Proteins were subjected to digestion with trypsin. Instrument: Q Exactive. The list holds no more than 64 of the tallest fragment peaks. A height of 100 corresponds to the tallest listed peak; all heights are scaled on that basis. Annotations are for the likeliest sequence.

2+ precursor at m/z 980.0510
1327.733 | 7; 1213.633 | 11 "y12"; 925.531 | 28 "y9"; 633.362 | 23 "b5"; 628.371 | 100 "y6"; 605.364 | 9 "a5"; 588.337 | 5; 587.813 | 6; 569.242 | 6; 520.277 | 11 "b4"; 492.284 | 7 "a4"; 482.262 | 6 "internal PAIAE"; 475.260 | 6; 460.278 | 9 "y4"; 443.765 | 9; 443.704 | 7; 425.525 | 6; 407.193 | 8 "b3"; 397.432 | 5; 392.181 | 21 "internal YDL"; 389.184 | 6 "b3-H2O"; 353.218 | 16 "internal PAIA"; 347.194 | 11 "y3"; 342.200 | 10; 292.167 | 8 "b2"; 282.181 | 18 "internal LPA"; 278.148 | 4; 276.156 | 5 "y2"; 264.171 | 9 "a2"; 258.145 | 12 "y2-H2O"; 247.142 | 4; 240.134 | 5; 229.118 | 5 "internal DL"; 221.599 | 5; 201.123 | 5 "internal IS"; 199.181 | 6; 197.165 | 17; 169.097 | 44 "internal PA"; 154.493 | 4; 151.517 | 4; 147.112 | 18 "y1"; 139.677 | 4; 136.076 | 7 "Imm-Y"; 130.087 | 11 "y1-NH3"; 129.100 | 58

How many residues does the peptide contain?
18 residues in total.

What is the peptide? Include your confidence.
KYDLIISSNPSLPAIAEK (very strong, 99%)